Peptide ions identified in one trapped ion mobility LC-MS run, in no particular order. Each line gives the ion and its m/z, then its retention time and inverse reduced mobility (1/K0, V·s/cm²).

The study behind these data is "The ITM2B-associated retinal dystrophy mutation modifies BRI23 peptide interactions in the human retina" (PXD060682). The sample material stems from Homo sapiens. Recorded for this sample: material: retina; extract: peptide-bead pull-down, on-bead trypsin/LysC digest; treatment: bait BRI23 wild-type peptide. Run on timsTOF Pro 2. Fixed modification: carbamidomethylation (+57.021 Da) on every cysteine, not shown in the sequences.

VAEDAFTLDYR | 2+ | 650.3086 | 28.5 min | 0.954
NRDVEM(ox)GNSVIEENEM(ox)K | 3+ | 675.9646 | 19.2 min | 0.935
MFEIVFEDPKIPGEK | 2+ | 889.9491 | 37.0 min | 1.172
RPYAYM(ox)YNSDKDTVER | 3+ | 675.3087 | 11.4 min | 0.895
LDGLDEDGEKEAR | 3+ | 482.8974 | 10.9 min | 0.807
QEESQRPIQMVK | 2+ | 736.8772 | 11.6 min | 1.038
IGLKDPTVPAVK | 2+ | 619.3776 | 19.5 min | 0.956
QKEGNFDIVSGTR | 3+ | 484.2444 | 16.1 min | 0.773
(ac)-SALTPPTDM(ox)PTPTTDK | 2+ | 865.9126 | 29.0 min | 1.099
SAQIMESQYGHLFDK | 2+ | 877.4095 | 29.1 min | 1.149
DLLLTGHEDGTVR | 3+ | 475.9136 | 20.9 min | 0.822
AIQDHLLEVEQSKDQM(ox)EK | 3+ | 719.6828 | 22.5 min | 0.989
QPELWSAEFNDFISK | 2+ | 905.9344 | 41.3 min | 1.129
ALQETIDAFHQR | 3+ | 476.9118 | 22.0 min | 0.786
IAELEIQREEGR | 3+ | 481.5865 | 16.8 min | 0.787
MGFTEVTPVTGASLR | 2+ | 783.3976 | 31.0 min | 1.059
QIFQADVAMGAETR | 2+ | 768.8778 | 26.7 min | 1.009
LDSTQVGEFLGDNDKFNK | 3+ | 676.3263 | 31.6 min | 0.889
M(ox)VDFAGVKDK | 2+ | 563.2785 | 16.6 min | 0.908
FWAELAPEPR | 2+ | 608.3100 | 31.5 min | 0.911
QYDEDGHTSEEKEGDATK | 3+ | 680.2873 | 5.5 min | 0.903